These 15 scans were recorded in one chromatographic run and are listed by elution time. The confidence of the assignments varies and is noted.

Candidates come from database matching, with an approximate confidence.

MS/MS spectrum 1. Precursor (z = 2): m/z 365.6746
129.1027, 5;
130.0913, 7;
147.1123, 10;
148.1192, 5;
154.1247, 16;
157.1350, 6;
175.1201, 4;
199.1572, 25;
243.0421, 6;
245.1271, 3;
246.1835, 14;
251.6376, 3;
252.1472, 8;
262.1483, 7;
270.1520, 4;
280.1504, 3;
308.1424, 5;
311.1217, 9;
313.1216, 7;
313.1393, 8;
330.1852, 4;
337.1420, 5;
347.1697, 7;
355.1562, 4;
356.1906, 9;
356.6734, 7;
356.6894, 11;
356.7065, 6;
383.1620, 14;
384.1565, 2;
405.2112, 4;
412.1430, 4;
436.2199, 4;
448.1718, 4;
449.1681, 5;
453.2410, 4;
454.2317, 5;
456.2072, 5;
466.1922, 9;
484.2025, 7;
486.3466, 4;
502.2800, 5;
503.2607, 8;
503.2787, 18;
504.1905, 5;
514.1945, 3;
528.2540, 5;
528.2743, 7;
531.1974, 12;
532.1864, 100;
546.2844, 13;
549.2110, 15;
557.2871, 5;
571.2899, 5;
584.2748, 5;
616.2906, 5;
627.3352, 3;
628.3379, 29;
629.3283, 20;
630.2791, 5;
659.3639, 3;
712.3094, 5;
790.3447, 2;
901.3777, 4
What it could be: no peptide assigned

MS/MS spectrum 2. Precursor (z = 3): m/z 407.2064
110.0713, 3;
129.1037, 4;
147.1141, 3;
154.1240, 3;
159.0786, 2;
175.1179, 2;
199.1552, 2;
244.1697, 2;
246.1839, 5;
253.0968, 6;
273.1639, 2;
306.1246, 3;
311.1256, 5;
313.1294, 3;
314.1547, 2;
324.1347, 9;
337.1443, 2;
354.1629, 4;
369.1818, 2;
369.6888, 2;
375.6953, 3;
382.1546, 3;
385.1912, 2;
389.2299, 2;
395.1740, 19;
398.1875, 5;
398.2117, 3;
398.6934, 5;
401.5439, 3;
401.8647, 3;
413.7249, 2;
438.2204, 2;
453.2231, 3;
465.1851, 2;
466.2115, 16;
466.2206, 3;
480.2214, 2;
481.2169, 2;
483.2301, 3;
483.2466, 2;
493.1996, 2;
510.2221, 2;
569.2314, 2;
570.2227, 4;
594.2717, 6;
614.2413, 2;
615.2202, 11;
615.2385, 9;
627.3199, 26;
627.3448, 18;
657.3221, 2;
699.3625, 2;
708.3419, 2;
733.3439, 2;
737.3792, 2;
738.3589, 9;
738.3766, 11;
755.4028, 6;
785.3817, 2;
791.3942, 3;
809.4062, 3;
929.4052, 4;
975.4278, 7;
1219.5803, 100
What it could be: unidentified

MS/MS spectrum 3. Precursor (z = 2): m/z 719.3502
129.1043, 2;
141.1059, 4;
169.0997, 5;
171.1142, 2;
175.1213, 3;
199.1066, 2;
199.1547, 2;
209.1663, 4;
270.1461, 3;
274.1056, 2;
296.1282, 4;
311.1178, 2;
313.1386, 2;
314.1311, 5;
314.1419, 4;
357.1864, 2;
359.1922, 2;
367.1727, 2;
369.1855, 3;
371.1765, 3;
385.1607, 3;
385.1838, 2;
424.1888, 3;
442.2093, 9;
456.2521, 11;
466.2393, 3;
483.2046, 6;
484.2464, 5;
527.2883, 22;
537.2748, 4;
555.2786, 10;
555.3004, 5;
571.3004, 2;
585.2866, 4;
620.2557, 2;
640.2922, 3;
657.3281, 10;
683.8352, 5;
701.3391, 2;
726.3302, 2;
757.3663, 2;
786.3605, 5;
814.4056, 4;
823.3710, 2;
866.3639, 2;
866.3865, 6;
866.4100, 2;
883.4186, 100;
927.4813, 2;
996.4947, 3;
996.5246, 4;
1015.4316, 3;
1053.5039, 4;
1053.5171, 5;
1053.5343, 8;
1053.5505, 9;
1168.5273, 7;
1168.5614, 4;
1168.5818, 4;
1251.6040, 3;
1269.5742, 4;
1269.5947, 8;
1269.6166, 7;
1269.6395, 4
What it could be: no reliable match

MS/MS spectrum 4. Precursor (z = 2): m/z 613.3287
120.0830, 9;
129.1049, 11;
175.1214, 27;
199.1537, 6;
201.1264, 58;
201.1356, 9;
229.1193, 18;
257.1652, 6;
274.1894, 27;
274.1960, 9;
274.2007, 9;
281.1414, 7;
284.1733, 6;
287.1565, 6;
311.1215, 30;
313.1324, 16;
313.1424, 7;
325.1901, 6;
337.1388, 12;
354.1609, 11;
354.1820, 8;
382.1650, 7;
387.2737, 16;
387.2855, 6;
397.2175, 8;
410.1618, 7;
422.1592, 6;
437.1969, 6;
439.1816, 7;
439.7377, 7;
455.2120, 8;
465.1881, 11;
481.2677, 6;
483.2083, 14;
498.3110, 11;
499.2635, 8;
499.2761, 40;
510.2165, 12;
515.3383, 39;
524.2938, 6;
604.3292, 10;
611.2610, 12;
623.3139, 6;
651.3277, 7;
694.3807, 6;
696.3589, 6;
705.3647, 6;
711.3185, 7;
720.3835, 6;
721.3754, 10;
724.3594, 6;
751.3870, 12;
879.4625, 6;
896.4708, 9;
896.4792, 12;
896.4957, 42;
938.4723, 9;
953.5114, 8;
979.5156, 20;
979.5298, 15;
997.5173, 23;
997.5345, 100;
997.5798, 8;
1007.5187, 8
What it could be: no peptide assigned

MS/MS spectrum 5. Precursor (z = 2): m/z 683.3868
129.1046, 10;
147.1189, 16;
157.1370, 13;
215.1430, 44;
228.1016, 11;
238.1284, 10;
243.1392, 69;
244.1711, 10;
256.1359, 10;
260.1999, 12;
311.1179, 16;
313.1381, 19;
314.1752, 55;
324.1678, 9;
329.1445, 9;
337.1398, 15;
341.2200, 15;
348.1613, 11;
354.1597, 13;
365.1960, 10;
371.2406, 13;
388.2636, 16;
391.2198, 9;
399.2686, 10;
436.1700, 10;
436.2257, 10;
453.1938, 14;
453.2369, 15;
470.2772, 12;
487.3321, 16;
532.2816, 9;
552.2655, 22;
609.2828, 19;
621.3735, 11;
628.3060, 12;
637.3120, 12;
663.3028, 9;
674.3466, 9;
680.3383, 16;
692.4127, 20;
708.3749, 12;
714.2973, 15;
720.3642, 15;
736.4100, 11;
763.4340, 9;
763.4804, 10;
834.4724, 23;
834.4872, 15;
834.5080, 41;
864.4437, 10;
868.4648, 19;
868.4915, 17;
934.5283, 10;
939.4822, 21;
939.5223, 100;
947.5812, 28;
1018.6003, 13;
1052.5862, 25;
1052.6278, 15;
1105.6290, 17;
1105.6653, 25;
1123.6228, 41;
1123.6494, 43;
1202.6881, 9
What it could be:
1. YPSAIAAYGIIAR (confidence 90%)
PTMs: none
Chemical formula: C64H100N16O17
Theoretical neutral mass: 1364.7452 Da
Peak identities: {"947.5812": "y9", "692.4127": "y6", "1105.6290": "y11", "834.4872": "y8", "1018.6003": "y10", "348.1613": "b3", "674.3466": "b7", "532.2816": "b5", "763.4340": "y7", "1202.6881": "y12"}

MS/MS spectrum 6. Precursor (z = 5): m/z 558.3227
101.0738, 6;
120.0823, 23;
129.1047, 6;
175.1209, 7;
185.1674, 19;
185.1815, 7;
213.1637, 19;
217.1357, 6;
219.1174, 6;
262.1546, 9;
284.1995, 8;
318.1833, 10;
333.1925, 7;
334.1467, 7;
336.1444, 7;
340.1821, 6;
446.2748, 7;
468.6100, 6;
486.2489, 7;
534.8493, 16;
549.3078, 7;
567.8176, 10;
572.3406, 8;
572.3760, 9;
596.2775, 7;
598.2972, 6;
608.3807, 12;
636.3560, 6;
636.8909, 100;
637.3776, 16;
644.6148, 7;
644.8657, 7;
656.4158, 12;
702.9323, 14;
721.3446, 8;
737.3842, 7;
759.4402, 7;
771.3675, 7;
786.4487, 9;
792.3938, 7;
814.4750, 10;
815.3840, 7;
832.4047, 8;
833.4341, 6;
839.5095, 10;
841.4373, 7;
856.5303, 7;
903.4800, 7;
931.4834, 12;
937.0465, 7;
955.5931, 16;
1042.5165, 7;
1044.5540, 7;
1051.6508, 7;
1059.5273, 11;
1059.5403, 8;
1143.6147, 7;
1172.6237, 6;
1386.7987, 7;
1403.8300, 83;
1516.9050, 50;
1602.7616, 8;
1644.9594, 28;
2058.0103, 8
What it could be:
1. LVAFDNQKQVQIMGFLVQRPKTAR (confidence 99%)
PTMs: none
Chemical formula: C125H207N37O33S
Theoretical neutral mass: 2786.5378 Da
Peak identities: {"636.8909": "y11++", "1403.8300": "y12", "1516.9050": "y13", "1644.9594": "y14", "120.0823": "immonium F", "185.1674": "a2", "213.1637": "b2", "534.8493": "y9++", "955.5931": "y8", "608.3807": "y10++", "318.1833": "internal VAF", "839.5095": "y7-NH3", "814.4750": "b21+++", "786.4487": "y20+++", "284.1995": "b3", "856.5303": "y7", "771.3675": "b7-NH3", "1386.7987": "y12-NH3", "336.1444": "internal MGF", "1044.5540": "b9", "175.1209": "y1", "334.1467": "internal AFD", "1051.6508": "y9-NH3", "1143.6147": "b10", "219.1174": "internal AF", "101.0738": "immonium Q", "636.3560": "b11++", "468.6100": "y12+++"}

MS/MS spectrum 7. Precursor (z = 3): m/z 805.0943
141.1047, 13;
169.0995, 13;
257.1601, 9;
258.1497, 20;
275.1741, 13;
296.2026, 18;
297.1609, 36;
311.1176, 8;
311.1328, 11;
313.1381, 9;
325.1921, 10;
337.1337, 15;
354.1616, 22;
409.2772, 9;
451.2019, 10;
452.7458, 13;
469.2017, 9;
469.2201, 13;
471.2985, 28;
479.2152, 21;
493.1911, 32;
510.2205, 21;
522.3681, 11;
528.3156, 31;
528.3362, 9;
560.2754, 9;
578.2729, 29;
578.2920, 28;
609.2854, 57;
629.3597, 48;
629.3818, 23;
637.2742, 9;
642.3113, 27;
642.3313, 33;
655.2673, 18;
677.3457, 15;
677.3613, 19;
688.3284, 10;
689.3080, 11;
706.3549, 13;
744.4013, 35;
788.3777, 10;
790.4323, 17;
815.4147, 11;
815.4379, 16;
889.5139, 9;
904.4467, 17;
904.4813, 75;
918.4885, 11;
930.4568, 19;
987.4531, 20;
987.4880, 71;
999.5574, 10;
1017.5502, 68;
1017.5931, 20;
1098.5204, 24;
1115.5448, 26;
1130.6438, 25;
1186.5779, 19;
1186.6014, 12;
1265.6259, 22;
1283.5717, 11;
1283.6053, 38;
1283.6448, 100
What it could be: no confident match

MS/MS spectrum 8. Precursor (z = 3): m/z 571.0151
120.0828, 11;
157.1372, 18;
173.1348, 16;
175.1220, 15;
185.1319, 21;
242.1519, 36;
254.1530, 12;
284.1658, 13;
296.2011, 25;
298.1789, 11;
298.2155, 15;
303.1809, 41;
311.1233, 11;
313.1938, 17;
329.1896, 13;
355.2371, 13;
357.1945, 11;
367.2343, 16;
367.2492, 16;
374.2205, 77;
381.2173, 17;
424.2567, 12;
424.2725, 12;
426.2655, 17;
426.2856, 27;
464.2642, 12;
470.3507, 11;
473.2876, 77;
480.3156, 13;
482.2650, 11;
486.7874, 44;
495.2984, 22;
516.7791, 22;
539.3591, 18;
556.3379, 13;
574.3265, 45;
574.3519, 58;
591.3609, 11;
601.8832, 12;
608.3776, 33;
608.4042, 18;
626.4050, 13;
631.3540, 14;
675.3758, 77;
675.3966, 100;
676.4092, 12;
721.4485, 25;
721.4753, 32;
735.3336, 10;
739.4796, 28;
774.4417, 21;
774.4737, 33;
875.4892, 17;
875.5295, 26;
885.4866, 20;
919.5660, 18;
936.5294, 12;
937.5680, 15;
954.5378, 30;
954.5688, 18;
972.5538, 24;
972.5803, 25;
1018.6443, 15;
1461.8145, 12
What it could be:
1. LALQLSIPTVTTVAGAR (confidence 99%)
PTMs: none
Chemical formula: C76H135N21O23
Theoretical neutral mass: 1710.0040 Da
Peak identities: {"675.3758": "y7", "374.2205": "y4", "473.2876": "y5", "574.3265": "y6", "486.7874": "y10++", "303.1809": "y3", "242.1519": "internal LQ", "608.3776": "b6-H2O", "954.5378": "y10-H2O", "739.4796": "b7", "721.4485": "b7-H2O", "972.5538": "y10", "185.1319": "b2", "774.4417": "y8", "919.5660": "b9-H2O", "157.1372": "a2", "539.3591": "b5", "875.4892": "y9", "426.2655": "b4", "175.1220": "y1", "298.2155": "b3", "937.5680": "b9", "1018.6443": "b10-H2O", "329.1896": "y7-H2O++", "355.2371": "internal LQL", "298.1789": "internal SIP", "357.1945": "y4-NH3"}

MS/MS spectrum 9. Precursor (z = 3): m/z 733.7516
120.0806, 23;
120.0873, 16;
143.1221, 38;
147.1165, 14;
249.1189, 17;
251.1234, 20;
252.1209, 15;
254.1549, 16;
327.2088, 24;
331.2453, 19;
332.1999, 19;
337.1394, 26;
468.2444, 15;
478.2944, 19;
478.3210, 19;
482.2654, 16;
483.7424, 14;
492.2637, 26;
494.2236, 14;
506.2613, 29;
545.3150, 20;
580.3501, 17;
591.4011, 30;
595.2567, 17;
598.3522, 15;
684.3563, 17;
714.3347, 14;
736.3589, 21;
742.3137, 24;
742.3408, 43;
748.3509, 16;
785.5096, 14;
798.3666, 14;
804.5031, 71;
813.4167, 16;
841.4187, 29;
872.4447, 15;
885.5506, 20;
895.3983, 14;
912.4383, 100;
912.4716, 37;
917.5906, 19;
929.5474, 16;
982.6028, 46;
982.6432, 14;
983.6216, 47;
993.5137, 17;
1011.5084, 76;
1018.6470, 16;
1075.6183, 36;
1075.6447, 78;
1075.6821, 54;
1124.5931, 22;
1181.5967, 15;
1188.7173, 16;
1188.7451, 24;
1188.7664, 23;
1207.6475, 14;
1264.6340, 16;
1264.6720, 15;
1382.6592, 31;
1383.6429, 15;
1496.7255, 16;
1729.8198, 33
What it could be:
1. AVFTQHNNVIGTINVLFAIK (confidence 90%)
PTMs: none
Chemical formula: C102H163N27O27
Theoretical neutral mass: 2198.2212 Da
Peak identities: {"912.4383": "b8", "1075.6447": "y10", "1011.5084": "b9", "804.5031": "y7", "591.4011": "y5", "506.2613": "b9++", "1188.7451": "y11", "120.0806": "immonium F", "1124.5931": "b10", "332.1999": "internal LFA", "478.2944": "y4", "917.5906": "y8", "684.3563": "b6", "993.5137": "b9-H2O", "1018.6470": "y9", "1264.6340": "b12-H2O", "1181.5967": "b11", "147.1165": "y1", "895.3983": "b8-NH3"}

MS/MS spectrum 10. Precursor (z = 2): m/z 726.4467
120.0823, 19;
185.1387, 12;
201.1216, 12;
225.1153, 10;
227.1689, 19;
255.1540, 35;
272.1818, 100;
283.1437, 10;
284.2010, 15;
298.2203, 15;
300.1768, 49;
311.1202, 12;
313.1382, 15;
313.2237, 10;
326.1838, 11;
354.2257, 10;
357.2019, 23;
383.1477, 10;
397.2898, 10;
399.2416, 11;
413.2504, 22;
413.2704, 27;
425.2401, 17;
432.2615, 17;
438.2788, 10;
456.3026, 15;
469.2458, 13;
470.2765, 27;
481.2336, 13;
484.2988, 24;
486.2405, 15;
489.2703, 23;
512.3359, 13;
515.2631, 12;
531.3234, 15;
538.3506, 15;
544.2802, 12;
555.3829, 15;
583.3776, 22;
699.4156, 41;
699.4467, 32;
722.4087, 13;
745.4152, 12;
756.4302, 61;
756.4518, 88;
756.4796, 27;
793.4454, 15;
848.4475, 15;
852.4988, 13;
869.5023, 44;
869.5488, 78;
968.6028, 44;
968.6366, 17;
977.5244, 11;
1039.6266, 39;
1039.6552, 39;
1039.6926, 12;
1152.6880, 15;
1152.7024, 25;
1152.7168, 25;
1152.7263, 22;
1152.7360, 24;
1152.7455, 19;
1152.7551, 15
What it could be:
1. WLLAVIGPAVGLSR (confidence 95%)
PTMs: none
Chemical formula: C69H114N18O16
Theoretical neutral mass: 1450.8660 Da
Peak identities: {"756.4302": "y8", "968.6028": "y10", "699.4156": "y7", "1039.6266": "y11", "1152.7168": "y12", "484.2988": "b4", "413.2504": "b3", "432.2615": "y4", "531.3234": "y5", "852.4988": "y9-NH3"}

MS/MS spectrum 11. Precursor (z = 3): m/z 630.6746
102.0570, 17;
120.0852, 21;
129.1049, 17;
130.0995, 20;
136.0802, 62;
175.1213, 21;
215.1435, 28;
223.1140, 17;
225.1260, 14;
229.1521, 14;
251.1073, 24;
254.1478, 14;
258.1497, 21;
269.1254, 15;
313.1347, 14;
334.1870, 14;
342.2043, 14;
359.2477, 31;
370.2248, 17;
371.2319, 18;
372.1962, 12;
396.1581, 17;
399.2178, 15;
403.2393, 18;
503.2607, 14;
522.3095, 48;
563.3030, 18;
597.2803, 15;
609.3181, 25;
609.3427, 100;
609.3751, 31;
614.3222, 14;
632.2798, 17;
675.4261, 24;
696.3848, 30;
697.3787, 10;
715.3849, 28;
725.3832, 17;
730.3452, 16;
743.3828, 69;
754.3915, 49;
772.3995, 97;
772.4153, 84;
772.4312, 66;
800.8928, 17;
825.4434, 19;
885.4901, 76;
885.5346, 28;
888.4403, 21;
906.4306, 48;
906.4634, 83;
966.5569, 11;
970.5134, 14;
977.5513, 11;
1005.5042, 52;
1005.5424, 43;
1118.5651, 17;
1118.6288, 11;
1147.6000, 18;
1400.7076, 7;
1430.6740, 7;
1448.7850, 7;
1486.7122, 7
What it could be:
1. KEWEGIYVLYSYLAR (confidence 98%)
PTMs: none
Chemical formula: C91H132N20O24
Theoretical neutral mass: 1888.9723 Da
Peak identities: {"609.3427": "y5", "772.3995": "y6", "885.4901": "y7", "743.3828": "b6", "1005.5042": "b8", "754.3915": "y6-H2O", "522.3095": "y4", "906.4306": "b7", "359.2477": "y3", "715.3849": "y12-NH3++", "175.1213": "y1", "258.1497": "b2", "888.4403": "b7-H2O", "1147.6000": "y9", "102.0570": "immonium E", "725.3832": "b6-H2O", "503.2607": "b8++", "372.1962": "b6++", "966.5569": "y8-H2O"}

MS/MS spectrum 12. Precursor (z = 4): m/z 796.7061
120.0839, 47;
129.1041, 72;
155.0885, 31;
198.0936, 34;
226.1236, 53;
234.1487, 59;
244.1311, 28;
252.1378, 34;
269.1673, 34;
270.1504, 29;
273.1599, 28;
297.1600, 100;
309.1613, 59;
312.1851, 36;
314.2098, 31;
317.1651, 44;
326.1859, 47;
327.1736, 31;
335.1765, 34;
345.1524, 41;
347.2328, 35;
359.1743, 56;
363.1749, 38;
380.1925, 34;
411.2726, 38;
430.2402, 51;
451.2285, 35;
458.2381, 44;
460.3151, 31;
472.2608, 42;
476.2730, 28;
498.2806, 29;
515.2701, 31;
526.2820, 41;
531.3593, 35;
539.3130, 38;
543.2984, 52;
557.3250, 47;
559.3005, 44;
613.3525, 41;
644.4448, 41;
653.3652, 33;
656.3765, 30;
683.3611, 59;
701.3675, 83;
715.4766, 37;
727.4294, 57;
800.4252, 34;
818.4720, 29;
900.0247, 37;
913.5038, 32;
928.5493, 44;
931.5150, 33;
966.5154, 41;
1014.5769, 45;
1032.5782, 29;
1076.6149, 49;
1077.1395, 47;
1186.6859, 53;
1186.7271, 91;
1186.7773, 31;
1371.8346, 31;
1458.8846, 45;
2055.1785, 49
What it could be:
1. GGTFLGSVVLTPGAAGPATASGKPFNLALALLSK (confidence 90%)
PTMs: none
Chemical formula: C146H239N37O42
Theoretical neutral mass: 3182.7703 Da
Peak identities: {"297.1600": "internal PGAA", "1186.7271": "y11", "701.3675": "b8-H2O", "129.1041": "y1-H2O", "234.1487": "y2", "359.1743": "internal PFN", "543.2984": "internal PFNLA", "1076.6149": "y23++", "2055.1785": "y22", "120.0839": "immonium F", "1458.8846": "y14", "1014.5769": "b11-H2O", "458.2381": "b5-H2O", "928.5493": "y19++", "472.2608": "internal PFNL", "345.1524": "b4-H2O", "644.4448": "y6", "363.1749": "b4", "715.4766": "y7", "900.0247": "y18++", "347.2328": "y3", "531.3593": "y5", "335.1765": "a4", "800.4252": "b9-H2O", "931.5150": "b10", "913.5038": "b10-H2O", "1371.8346": "y13", "460.3151": "y4", "515.2701": "b6-H2O", "314.2098": "y6-NH3++", "1032.5782": "b11", "273.1599": "internal SGK", "244.1311": "internal GSV"}

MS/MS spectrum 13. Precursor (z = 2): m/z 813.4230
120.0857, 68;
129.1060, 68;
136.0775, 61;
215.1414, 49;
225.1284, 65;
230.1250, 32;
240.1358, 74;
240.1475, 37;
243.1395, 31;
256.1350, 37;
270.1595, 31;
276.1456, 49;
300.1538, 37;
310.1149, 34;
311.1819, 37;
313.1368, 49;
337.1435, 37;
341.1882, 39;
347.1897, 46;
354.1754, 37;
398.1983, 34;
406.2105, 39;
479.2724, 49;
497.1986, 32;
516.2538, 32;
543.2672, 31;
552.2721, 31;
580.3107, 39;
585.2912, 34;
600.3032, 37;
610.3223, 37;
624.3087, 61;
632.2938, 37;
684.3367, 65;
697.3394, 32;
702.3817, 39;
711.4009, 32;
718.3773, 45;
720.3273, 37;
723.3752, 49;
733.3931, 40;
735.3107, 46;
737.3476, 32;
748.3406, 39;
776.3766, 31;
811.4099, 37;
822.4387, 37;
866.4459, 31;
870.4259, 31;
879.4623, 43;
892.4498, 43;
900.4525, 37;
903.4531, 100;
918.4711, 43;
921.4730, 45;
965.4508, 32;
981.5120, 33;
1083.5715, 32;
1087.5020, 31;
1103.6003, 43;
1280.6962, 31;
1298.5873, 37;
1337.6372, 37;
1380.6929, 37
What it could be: no confident match

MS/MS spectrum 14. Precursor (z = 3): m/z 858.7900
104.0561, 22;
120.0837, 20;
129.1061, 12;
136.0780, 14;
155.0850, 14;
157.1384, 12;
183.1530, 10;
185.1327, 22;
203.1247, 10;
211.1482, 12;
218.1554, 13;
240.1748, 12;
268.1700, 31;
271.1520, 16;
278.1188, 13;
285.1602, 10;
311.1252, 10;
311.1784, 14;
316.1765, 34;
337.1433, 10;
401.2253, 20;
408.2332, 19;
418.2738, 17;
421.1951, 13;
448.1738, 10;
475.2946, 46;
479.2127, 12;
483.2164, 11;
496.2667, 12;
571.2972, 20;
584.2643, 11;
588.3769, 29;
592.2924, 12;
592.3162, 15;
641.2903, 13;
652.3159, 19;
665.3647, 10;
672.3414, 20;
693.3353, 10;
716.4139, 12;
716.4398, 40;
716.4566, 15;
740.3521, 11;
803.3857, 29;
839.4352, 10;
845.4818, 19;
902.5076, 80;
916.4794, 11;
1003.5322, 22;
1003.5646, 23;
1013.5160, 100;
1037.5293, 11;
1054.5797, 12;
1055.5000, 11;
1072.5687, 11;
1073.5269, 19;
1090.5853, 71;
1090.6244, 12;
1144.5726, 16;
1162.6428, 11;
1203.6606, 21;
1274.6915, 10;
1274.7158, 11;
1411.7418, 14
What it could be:
1. LAMVSFFGYGVQALSTGEGALGSLAK (confidence 90%)
PTMs: none
Chemical formula: C117H184N28O35S
Theoretical neutral mass: 2573.3200 Da
Peak identities: {"902.5076": "y10", "1090.5853": "y12", "475.2946": "y5", "716.4398": "y8", "316.1765": "b3", "588.3769": "y6", "185.1327": "b2", "1003.5322": "y11", "104.0561": "immonium M", "1203.6606": "y13", "120.0837": "immonium F", "845.4818": "y9", "1073.5269": "b10", "418.2738": "y4", "136.0780": "immonium Y", "218.1554": "y2", "278.1188": "internal GYG", "1055.5000": "b10-H2O", "1072.5687": "y12-H2O", "1274.6915": "y14", "285.1602": "internal GVQ"}

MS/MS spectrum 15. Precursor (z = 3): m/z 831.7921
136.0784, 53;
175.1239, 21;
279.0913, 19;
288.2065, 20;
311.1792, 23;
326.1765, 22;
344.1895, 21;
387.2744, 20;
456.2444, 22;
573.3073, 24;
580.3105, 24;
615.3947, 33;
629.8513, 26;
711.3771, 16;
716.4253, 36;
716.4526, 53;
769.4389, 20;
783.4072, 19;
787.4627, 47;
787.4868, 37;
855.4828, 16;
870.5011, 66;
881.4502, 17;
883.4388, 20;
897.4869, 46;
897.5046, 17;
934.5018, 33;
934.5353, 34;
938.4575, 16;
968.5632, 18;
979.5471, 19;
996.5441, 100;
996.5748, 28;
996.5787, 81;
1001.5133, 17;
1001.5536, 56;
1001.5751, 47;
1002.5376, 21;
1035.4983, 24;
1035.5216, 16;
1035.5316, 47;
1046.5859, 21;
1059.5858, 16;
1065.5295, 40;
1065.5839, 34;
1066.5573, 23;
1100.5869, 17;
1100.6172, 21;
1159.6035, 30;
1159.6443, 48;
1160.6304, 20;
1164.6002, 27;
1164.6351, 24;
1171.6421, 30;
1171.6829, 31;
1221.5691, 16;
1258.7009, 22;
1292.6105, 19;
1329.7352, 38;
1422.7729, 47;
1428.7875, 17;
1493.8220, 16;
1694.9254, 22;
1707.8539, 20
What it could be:
1. IPVNPFTAGVYVAVMM(+15.99)ATVEVLR (confidence 95%)
PTMs: oxidation on M16
Chemical formula: C114H185N27O31S2
Theoretical neutral mass: 2492.3171 Da
Peak identities: {"996.5441": "b10", "870.5011": "y8-CH4SO", "136.0784": "immonium Y", "787.4627": "y7", "1035.5316": "y19++", "897.4869": "b9", "1065.5295": "y9", "1329.7352": "b13", "716.4253": "y6", "615.3947": "y5", "934.5018": "y8", "1159.6035": "b11", "1171.6421": "y11-CH4SO", "1164.6002": "y10", "1258.7009": "b12", "1100.6172": "y10-CH4SO", "769.4389": "b7", "387.2744": "y3", "1707.8539": "y16-NH3", "288.2065": "y2", "1428.7875": "b14"}

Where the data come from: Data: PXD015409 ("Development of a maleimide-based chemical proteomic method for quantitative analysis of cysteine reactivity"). Sample from Chlamydomonas reinhardtii. The study develops a chemical proteomic method that uses the thiol-specific probe N-propargylmaleimide to label reactive cysteines and quantify site-specific cysteine reactivity. The material is wild-type Chlamydomonas reinhardtii cells grown to mid-log phase. Sample conditions: strain: CC-2895 6145c mt-; genotype: wild type; material: cells; medium: Tris-acetate-phosphate (TAP); time: mid-log phase; treatment: N-propargylmaleimide labelling. Digestion enzyme: trypsin. Acquired on TripleTOF 5600.